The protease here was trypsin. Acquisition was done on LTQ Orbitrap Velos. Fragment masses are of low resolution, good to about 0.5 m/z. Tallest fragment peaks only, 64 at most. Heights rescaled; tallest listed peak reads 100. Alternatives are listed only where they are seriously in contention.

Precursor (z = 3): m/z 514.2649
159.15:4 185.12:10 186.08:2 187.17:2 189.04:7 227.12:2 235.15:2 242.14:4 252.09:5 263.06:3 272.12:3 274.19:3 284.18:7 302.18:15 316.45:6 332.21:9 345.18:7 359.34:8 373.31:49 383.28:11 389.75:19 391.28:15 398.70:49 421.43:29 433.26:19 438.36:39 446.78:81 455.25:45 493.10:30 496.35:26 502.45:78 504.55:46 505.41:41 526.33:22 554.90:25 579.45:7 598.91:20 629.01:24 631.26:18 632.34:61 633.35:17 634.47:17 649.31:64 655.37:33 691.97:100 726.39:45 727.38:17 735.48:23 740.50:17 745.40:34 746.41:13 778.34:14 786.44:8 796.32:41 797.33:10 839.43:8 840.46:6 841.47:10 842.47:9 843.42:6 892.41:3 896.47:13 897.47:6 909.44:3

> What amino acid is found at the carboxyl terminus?
R, arginine.

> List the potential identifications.
- NHPGLLLM(+15.99)DTTFR(+10.01) | high, 99%

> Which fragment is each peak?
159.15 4 unassigned
185.12 10 y1
186.08 2 unassigned
187.17 2 unassigned
189.04 7 unassigned
227.12 2 unassigned
235.15 2 b2-NH3
242.14 4 unassigned
252.09 5 b2
263.06 3 unassigned
272.12 3 unassigned
274.19 3 unassigned
284.18 7 unassigned
302.18 15 unassigned
316.45 6 unassigned
332.21 9 y2
345.18 7 unassigned
359.34 8 unassigned
373.31 49 b7++
383.28 11 unassigned
389.75 19 y6-H2O++
391.28 15 unassigned
398.70 49 y6++
421.43 29 unassigned
433.26 19 y3
438.36 39 unassigned
446.78 81 b8++
455.25 45 y7++
493.10 30 unassigned
496.35 26 unassigned
502.45 78 unassigned
504.55 46 b9++
505.41 41 unassigned
526.33 22 unassigned
554.90 25 b10++
579.45 7 unassigned
598.91 20 unassigned
629.01 24 unassigned
631.26 18 y5-H2O
632.34 61 b6
633.35 17 b6 isotope
634.47 17 unassigned
649.31 64 y5
655.37 33 unassigned
691.97 100 unassigned
726.39 45 unassigned
727.38 17 unassigned
735.48 23 unassigned
740.50 17 unassigned
745.40 34 b7
746.41 13 b7 isotope
778.34 14 y6-H2O
786.44 8 unassigned
796.32 41 y6
797.33 10 y6 isotope
839.43 8 unassigned
840.46 6 unassigned
841.47 10 unassigned
842.47 9 unassigned
843.42 6 unassigned
892.41 3 b8
896.47 13 unassigned
897.47 6 unassigned
909.44 3 y7

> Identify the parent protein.
Pyruvate carboxylase, mitochondrial (PC, P11498), residues 559 to 571.

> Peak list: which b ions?
b2, b6, b7, b8, b9 and b10.

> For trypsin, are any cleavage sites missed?
No, none.

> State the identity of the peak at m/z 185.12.
m/z 185.12 represents y1, namely the last residue (R), charge 1+.